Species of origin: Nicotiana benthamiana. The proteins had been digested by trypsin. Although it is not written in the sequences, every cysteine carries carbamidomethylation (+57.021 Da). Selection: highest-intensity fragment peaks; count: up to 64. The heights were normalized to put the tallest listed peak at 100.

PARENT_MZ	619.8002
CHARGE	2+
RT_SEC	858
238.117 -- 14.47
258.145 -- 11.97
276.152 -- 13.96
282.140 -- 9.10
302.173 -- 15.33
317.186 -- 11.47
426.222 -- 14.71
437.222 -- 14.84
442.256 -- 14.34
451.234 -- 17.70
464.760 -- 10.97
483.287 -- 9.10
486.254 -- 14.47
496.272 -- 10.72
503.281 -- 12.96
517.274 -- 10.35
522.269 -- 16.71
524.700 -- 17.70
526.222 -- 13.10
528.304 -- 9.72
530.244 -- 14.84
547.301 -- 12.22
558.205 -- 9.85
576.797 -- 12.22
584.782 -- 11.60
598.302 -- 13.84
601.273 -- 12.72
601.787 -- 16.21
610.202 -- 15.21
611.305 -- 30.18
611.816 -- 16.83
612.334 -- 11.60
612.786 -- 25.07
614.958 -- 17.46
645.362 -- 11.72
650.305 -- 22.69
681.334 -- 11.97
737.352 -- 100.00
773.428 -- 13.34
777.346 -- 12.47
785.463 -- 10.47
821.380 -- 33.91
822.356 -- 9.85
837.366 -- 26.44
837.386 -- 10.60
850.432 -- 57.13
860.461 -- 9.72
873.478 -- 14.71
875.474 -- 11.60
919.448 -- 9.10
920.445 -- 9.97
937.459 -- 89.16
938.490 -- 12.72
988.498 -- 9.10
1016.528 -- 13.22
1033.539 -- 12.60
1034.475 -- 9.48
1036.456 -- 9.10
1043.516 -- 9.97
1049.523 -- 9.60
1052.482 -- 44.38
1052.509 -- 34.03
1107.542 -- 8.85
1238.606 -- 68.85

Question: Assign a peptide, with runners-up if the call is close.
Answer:
#1 SVDSISM(+15.99)NLEK | 0.99

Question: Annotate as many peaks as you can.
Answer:
y2-H2O: 258.145
y2: 276.152
y4-NH3: 486.254
y4: 503.281
y5: 650.305
y6: 737.352
y7: 850.432
y8-H2O: 919.448
y8-NH3: 920.445
y8: 937.459
y9-H2O: 1034.475
y9: 1052.482

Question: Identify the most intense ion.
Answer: You are looking at y6 at m/z 737.352, which corresponds to the last 6 residues (SMNLEK), charge 1+.